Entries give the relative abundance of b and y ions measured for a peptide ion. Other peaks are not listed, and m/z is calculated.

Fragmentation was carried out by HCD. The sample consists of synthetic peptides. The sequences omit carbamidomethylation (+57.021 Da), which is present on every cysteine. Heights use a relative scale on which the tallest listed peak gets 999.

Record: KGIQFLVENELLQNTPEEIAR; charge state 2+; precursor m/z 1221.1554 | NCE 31
175.119 277 y1
186.124 55 b2
246.156 223 y2
299.208 214 b3
359.240 227 y3
427.266 140 b4
488.283 283 y4
574.335 306 b5
617.325 57 y5
687.419 533 b6
714.378 999 y6
786.487 501 b7
815.426 335 y7
915.530 245 b8
929.469 476 y8
1029.573 105 b9
1057.527 622 y9
1098.581 13 b19 2+
1128.597 11 y19 2+
1158.615 162 b10
1170.611 504 y10
1271.699 162 b11
1283.695 394 y11
1384.783 152 b12
1412.738 217 y12
1512.842 70 b13
1526.781 386 y13
1626.885 43 b14
1655.823 576 y14
1727.933 54 b15
1754.892 379 y15
1867.976 203 y16
1954.028 12 b17

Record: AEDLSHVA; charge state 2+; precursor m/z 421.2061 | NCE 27
189.123 31 y2
201.087 650 b2
263.653 27 y5 2+
316.114 192 b3
326.182 166 y3
327.148 34 b6 2+
376.682 23 b7 2+
385.688 23 y7 2+
413.214 303 y4
526.298 173 y5
641.325 999 y6
653.289 50 b6
752.357 94 b7
770.368 140 y7

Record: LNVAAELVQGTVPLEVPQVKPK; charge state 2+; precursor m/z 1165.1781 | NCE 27
228.134 52 b2
244.166 122 y2
327.203 71 b3
372.261 163 y3
398.240 70 b4
469.277 55 b5
471.329 38 y4
598.320 231 b6
599.388 17 y5
696.440 773 y6
711.404 335 b7
760.446 12 y14 2+
795.509 179 y7
809.980 16 y15 2+
810.472 317 b8
866.522 23 y16 2+
924.551 62 y8
931.043 27 y17 2+
938.531 151 b9
966.562 35 y18 2+
995.552 84 b10
1002.080 31 y19 2+
1037.635 19 y9
1051.615 25 y20 2+
1096.600 94 b11
1134.688 999 y10
1195.668 84 b12
1233.757 160 y11
1334.804 109 y12
1391.826 440 y13
1519.884 314 y14
1534.848 16 b15
1618.953 197 y15
1633.916 45 b16
1732.037 68 y16
1861.079 38 y17
1932.116 22 y18

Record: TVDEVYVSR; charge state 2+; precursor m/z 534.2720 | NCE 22
175.119 9 y1
201.123 369 b2
262.151 37 y2
312.179 2 y5 2+
316.150 79 b3
361.219 51 y3
434.214 15 y7 2+
445.193 80 b4
483.748 15 y8 2+
524.283 253 y4
544.261 46 b5
623.351 128 y5
707.325 12 b6
752.394 95 y6
806.393 5 b7
867.421 999 y7
893.425 1 b8
966.489 13 y8

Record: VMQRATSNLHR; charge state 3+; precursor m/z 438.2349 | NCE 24
175.119 87 y1
213.135 46 y3 2+
231.116 81 b2
312.178 62 y2
425.262 54 y3
477.765 74 y8 2+
539.305 53 y4
541.794 968 y9 2+
607.315 999 y10 2+
626.337 76 y5
888.436 46 b8

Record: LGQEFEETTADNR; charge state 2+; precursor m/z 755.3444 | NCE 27
171.113 93 b2
175.119 129 y1
289.162 958 y2
299.171 504 b3
404.189 407 y3
428.214 367 b4
475.226 391 y4
575.282 232 b5
576.274 520 y5
670.292 197 y11 2+
677.321 715 y6
698.802 59 y12 2+
704.325 183 b6
806.364 774 y7
833.368 108 b7
935.406 999 y8
1082.475 993 y9
1211.517 641 y10
1221.527 93 b11
1396.598 95 y12

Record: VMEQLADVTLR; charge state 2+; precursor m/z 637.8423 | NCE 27
175.119 65 y1
231.116 390 b2
288.203 59 y2
360.159 150 b3
389.251 208 y3
394.237 34 y7 2+
458.267 40 y8 2+
488.217 121 b4
488.319 200 y4
522.788 67 y9 2+
588.308 92 y10 2+
601.301 119 b5
603.346 402 y5
672.339 26 b6
674.383 999 y6
787.467 598 y7
886.434 18 b8
915.526 415 y8
1044.568 635 y9
1175.609 64 y10

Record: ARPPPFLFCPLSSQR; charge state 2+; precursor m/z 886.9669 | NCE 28
175.119 165 y1
228.146 667 b2
390.210 51 y3
687.378 54 y6
724.871 231 y12 2+
773.398 878 y13 2+
847.409 33 y7
926.525 49 b8
1086.555 96 b9
1296.692 50 b11
1351.683 72 y11
1383.724 43 b12
1448.735 68 y12
1545.788 999 y13
1598.815 89 b14

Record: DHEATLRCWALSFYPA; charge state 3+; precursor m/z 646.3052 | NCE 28
187.108 999 y2
253.093 70 b2
350.171 40 y3
382.136 28 b3
585.261 38 b9 2+
620.780 236 b10 2+
677.322 279 b11 2+
720.838 337 b12 2+
794.372 113 b13 2+
875.904 109 b14 2+
1240.553 21 b10
1587.737 27 b13